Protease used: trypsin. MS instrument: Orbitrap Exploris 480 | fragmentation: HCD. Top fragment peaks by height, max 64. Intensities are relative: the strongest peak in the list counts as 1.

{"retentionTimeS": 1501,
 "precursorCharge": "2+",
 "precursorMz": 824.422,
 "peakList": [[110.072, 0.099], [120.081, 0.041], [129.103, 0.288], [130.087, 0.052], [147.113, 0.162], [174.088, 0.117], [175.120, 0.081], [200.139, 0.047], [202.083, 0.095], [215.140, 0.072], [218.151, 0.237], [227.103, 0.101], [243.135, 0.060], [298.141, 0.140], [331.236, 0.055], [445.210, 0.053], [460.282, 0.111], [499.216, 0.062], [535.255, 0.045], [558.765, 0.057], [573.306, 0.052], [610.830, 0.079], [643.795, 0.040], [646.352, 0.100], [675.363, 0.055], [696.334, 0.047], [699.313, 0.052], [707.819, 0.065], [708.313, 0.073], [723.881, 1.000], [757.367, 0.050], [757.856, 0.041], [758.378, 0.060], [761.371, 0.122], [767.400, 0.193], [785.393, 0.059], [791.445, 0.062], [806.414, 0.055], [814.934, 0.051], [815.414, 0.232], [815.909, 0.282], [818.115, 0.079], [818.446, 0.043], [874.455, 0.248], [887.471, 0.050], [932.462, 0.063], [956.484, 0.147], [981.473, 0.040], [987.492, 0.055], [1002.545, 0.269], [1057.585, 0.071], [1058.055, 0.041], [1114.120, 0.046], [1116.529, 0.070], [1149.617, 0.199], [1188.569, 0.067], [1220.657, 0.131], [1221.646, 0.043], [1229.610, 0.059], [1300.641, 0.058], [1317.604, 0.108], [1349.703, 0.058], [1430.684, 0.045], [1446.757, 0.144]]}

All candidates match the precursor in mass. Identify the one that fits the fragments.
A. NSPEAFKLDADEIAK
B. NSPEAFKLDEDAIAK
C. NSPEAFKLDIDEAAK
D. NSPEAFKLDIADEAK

(A)
Number of matched b and y ions: 22 for A, 20 for B, 18 for C and 18 for D.

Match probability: 99%
What each peak is: y13++ at 723.88 | y1-H2O at 129.10 | precursor-NH3++ at 815.91 | y9 at 1002.55 | y8 at 874.46 | y2 at 218.15 | precursor-H2O++ at 815.41 | y10 at 1149.62 | y14++ at 767.40 | y1 at 147.11 | y13 at 1446.76 | internal PEA at 298.14 | y11 at 1220.66 | y7 at 761.37 | a2 at 174.09 | y4 at 460.28 | b12 at 1317.60 | internal PE at 227.10 | y6 at 646.35 | b2 at 202.08 | y11++ at 610.83 | internal EI-CO at 215.14 | b11 at 1188.57 | b5 at 499.22 | internal EI at 243.14 | y12 at 1349.70 | y3 at 331.24 | y12++ at 675.36 | internal PEAF at 445.21 | y1-NH3 at 130.09 | internal PEAFK at 573.31 | b8 at 887.47 | y2-H2O at 200.14 | b13 at 1430.68 | immonium F at 120.08